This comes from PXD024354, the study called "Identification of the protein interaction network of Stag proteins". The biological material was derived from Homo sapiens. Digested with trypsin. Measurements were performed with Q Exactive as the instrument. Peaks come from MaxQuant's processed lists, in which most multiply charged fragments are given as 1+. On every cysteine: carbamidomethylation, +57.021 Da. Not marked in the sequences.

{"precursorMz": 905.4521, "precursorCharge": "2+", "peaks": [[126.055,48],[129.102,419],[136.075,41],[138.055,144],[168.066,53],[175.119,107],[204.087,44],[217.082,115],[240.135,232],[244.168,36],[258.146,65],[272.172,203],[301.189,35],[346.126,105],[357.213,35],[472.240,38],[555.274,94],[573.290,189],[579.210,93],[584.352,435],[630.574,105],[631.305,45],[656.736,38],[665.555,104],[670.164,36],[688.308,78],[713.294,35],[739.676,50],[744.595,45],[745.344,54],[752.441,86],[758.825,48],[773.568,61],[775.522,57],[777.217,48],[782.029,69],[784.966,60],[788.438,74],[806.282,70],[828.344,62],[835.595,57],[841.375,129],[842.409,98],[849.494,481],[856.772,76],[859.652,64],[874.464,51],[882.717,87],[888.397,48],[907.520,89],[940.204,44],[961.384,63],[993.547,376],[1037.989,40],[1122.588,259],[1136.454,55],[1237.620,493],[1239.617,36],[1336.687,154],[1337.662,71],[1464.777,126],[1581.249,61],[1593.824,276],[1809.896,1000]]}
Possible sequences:
#1 TDEKVDESGPPAPSKPR (99%)
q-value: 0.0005
Protein: Sister chromatid cohesion protein PDS5 homolog A (PDS5A, Q29RF7)
Protein positions: 1253-1269
Precursor neutral mass: 1808.890 Da
Stretches of unproven order: T1-D2, S8-G9, P11-A12, P13-K15
Fragment assignments: 175.119 (y1), 272.172 (y2), 584.352 (y5), 752.441 (y7), 849.494 (y8), 993.547 (y10), 1122.588 (y11), 1237.620 (y12), 1336.687 (y13), 1464.777 (y14), 1593.824 (y15), 217.082 (b2), 346.126 (b3), 573.290 (b5), 688.308 (b6), 555.274 (b5-H2O), 1809.896 (parent), 240.135 (internal-EK-H2O), 258.146 (internal-EK), 357.213 (internal-EKV), 472.240 (internal-DEKV)